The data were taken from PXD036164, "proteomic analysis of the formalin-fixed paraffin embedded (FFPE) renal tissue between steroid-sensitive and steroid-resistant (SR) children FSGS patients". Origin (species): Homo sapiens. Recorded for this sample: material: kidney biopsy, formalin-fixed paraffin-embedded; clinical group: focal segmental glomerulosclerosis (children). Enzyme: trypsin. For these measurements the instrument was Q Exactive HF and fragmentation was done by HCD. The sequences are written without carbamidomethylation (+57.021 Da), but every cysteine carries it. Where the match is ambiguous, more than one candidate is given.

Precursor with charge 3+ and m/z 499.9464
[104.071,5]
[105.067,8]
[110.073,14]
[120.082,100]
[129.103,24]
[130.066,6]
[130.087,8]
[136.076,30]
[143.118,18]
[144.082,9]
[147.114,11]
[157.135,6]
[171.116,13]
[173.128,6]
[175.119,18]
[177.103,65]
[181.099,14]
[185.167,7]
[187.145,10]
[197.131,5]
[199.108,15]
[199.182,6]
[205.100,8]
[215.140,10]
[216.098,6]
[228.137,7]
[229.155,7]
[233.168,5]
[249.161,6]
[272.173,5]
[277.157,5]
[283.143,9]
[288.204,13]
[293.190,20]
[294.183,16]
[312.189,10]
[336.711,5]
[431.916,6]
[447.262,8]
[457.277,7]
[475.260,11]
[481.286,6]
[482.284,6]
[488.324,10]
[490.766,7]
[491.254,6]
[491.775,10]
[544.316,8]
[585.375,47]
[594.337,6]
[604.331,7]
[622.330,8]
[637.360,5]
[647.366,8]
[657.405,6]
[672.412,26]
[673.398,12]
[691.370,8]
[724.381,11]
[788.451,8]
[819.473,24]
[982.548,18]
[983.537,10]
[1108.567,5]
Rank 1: GFPTIYFSPANK(+28.03)K (85%)
Mods: dimethylation on K12
Theoretical neutral mass: 1496.8028 Da
Precursor error: +9.7 ppm
Cleavages seen: 7 of 12
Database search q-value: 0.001
Source protein: Protein disulfide-isomerase A3 (PDIA3, P30101)
Protein positions: 449-461
Organism: Homo sapiens
Measured neutral mass: 1496.817 Da
Residues whose order the peaks leave open: G1-F2, P3-I5, A10-K12
Fragment matches: 120.082 [F immonium]; 129.103 [y1-18]; 130.087 [y1-17]; 136.076 [Y immonium]; 147.114 [y1]; 171.116 [internal-PT-28]; 177.103 [a2]; 181.099 [internal-PT-18]; 187.145 [internal-TI-28]; 197.131 [internal-TI-18]; 199.108 [internal-PT]; 205.100 [b2]; 215.140 [internal-TI]; 249.161 [internal-IY-28]; 277.157 [internal-IY]; 283.143 [internal-PAN]; 293.190 [y5^2+]; 336.711 [y6^2+]; 431.916 [y11^3+]; 475.260 [internal-PTIY]; 488.324 [y4]; 491.775 [y8^2+]; 585.375 [y5]; 622.330 [internal-PTIYF]; 647.366 [y11^2+]; 672.412 [y6]; 819.473 [y7]; 982.548 [y8]